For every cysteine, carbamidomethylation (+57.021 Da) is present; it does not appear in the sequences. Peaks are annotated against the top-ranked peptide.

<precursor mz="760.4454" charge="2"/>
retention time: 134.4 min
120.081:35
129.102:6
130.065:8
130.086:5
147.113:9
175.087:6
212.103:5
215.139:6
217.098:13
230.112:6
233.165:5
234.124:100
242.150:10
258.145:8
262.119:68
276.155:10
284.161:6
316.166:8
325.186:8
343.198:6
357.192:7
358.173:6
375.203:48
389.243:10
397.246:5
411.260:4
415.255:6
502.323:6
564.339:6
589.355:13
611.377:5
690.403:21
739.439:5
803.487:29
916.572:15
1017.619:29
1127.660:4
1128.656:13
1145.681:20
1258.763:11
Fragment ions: 147.113 y1; 276.155 y2; 389.243 y3; 502.323 y4; 589.355 y5; 690.403 y6; 803.487 y7; 916.572 y8; 1017.619 y9; 1145.681 y10; 1258.763 y11; 262.119 b2; 375.203 b3; 129.102 y1-H2O; 130.086 y1-NH3; 258.145 y2-H2O; 1127.660 y10-H2O; 1128.656 y10-NH3; 564.339 y10-H2O^2; 357.192 b3-H2O; 358.173 b3-NH3; 234.124 a2; 212.103 internal QT-H2O; 215.139 internal TI; 230.112 internal QT; 242.150 internal IQ; 325.186 internal IQT-H2O; 343.198 internal IQT; 415.255 internal ILTS; 120.081 immonium F
Proposed sequence: NFIQTILTSLIEK
How sure: very likely
Modified residues: none; Molecular formula: C70H118N16O21; Theoretical neutral mass: 1518.8657 Da; Error: +6.9 ppm; Bonds covered: 11 of 12; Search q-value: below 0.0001; Protein match: Transformation/transcription domain-associated protein (Trrap, Q80YV3); Location: 1044-1056; Taxon: Mus musculus; Precursor neutral mass: 1518.876 Da

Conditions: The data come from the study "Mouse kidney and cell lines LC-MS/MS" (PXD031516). The sample derives from Mus musculus. Conditions of this sample: genotype: wild type. Digestion: trypsin. Fragmentation | HCD.